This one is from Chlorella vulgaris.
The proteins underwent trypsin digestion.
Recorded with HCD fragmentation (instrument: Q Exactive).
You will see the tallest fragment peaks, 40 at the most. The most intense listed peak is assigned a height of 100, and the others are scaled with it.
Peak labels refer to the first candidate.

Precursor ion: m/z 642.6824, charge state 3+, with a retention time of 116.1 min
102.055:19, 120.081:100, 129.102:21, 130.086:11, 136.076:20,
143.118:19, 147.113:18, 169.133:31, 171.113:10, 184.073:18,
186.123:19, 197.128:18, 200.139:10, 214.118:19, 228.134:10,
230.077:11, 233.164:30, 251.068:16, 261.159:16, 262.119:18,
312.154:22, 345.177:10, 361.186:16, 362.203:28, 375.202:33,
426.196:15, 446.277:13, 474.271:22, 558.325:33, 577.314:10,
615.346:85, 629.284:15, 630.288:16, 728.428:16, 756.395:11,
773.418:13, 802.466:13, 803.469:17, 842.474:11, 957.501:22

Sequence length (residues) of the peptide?
It has 18 residues.

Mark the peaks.
y1 +K 147.113, y3 +NT 362.203, y5 +PV 558.325, y6 +G 615.346, y7 +L 728.428, y8 +N 842.474, y9 +D 957.501, y11++ +PV 577.314, b2 +IF 261.159, b3 +N 375.202, b4 +V 474.271, b7 +LGE 773.418, y1-H2O 129.102, y1-NH3 130.086, y3-NH3 345.177, b7-NH3 756.395, a2 233.164, a4 446.277, internal LG-CO 143.118, internal PV-CO 169.133, internal LG 171.113, internal NV-CO 186.123, internal PV 197.128, internal NL-CO 200.139, internal NV 214.118, internal NL 228.134, internal DN 230.077, internal FN 262.119, internal PVD 312.154, internal FNV 361.186, internal PVDN 426.196, immonium E 102.055, immonium F 120.081

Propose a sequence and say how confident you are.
{"IFNVLGEPVDNLGPVNTK": 0.99}

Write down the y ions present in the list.
y1, y3, y5, y6, y7, y8, y9 and y11.

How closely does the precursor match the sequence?
That is an error of -0.2 ppm, since the calculated m/z is 642.6826.

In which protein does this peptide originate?
ATP synthase subunit beta, chloroplastic (atpB, P32978), residues 100 to 117.